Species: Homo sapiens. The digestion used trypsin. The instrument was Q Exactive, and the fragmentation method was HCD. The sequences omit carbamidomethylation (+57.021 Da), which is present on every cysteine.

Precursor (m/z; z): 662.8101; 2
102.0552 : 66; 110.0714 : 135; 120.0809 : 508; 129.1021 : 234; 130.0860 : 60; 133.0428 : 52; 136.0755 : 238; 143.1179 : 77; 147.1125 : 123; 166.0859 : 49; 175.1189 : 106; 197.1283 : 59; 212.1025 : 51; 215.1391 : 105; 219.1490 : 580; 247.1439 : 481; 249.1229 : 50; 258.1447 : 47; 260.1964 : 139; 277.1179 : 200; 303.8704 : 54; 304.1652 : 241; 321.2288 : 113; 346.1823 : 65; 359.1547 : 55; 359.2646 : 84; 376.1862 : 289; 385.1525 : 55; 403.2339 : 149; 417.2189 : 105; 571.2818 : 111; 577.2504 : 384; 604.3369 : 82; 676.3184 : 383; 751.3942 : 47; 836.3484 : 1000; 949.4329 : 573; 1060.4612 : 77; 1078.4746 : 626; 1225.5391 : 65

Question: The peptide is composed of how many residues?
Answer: Residue count: 11.

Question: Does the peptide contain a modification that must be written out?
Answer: No, nothing to report.

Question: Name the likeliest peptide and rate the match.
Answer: VFEICVCANGR
Confidence in the match: high
Other candidates: none close

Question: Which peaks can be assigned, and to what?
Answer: 102.0552 (immonium E) | 120.0809 (immonium F) | 133.0428 (immonium C(cam)) | 175.1189 (y1) | 219.1490 (a2) | 247.1439 (b2) | 249.1229 (internal FE-CO) | 277.1179 (internal FE) | 346.1823 (y3) | 376.1862 (b3) | 417.2189 (y4) | 577.2504 (y5) | 676.3184 (y6) | 836.3484 (y7) | 949.4329 (y8) | 1060.4612 (y9-H2O) | 1078.4746 (y9) | 1225.5391 (y10)

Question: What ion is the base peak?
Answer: You are looking at y7 at m/z 836.3484, which corresponds to the last 7 residues (CVCANGR), charge 1+.

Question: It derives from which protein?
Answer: Delta-sarcoglycan (SGCD, Q92629), residues 259 to 269.

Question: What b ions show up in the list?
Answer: b2 and b3.